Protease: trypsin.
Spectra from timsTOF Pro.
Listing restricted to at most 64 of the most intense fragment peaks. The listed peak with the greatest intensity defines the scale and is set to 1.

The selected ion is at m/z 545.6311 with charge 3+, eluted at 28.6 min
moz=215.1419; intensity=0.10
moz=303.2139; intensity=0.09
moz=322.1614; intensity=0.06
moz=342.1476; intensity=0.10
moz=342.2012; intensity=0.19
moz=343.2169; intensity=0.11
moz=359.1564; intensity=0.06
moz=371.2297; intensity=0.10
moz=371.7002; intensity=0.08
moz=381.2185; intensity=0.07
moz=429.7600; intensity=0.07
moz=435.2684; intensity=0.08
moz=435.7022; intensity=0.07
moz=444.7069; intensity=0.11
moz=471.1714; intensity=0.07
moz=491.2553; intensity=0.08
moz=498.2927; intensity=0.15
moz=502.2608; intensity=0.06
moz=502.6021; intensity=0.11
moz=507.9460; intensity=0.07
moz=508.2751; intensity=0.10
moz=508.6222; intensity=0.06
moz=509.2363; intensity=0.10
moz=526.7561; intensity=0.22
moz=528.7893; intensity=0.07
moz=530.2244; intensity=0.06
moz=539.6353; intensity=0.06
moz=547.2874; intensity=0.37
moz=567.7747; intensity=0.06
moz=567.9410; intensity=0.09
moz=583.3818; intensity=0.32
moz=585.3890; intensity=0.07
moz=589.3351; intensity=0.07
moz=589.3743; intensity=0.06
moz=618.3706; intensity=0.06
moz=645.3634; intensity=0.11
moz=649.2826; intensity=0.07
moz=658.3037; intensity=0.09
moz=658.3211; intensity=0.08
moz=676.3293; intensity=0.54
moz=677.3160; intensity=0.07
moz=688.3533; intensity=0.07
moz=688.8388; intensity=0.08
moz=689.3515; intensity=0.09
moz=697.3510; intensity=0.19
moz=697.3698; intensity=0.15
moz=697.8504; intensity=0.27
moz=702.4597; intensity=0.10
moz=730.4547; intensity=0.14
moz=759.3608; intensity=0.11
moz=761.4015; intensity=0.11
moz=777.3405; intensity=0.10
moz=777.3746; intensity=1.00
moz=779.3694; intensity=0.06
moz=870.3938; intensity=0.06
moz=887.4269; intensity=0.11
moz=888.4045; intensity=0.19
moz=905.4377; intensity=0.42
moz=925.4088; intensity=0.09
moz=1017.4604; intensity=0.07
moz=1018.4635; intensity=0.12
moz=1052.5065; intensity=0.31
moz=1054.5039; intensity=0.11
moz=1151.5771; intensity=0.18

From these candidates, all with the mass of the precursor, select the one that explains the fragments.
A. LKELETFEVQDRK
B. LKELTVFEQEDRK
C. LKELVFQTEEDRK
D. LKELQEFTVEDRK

Which one? C, LKELVFQTEEDRK. b and y ions with a match: 6 for A, 6 for B, 14 for C and 6 for D.

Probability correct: 99%
Fragment annotation: 303.2139 = y2, 547.2874 = y4, 676.3293 = y5, 777.3746 = y6, 905.4377 = y7, 1052.5065 = y8, 526.7561 = y8^2, 1151.5771 = y9, 697.3510 = y11^2, 761.4015 = y12^2, 371.2297 = b3, 583.3818 = b5, 730.4547 = b6, 429.7600 = b7^2, 658.3211 = y5-18, 759.3608 = y6-18, 887.4269 = y7-18, 888.4045 = y7-17, 444.7069 = y7-17^2, 567.7747 = y9-17^2, 688.3533 = y11-18^2, 688.8388 = y11-17^2, 702.4597 = a6, 539.6353 = prec-18^3, 342.2012 = ELV internal, 359.1564 = QTE internal, 530.2244 = EEDR internal, 697.8504 = y11^2 13C